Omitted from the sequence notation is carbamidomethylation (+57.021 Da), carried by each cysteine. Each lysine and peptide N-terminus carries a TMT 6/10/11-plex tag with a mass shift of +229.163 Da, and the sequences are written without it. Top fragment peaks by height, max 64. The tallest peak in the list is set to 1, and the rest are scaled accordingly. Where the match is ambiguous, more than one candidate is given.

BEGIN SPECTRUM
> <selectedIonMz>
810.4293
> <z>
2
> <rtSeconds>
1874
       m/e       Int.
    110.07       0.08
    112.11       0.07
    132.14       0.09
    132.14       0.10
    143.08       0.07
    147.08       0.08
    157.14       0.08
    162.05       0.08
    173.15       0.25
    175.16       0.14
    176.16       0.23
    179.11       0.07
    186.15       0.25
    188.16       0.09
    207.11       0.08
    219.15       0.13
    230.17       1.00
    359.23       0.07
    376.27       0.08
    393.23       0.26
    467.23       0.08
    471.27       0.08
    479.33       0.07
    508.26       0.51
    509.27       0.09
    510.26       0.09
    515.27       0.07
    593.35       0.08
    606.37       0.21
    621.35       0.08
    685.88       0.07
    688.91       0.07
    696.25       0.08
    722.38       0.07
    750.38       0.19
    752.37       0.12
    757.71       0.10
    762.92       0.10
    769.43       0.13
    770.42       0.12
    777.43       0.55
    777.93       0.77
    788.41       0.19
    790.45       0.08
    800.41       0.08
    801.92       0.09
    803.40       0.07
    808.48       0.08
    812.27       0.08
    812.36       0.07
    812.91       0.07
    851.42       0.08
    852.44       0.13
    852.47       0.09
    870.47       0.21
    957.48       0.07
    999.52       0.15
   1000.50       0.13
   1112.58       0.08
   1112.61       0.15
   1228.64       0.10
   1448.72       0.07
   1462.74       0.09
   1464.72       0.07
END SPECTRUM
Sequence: YDIETYETK
Estimated confidence: 99%
Formula: C68[13C]8H116N12[15N]2O24
Mass error: -3.4 ppm
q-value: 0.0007
Assigned peaks: 230.17 intact tag, 376.27 y1, 393.23 b1, 508.26 b2, 593.35 a3, 606.37 y3, 621.35 b3, 722.38 a4, 750.38 b4, 769.43 y4, 801.92 p-17(2+), 851.42 b5, 852.47 y5-18, 870.47 y5, 999.52 y6, 1112.61 y7

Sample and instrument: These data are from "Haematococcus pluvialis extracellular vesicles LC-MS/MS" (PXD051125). Sample details: organism: Haematococcus pluvialis; material: extracellular vesicles from culture medium; treatment: high light (350 µmol/m2/s) and sodium acetate (45 mM) stress; extract: exosome protein extraction kit, tryptic peptides; method: TMT labelling, HPLC fractionation, LC-MS/MS. Cleavage enzyme: trypsin.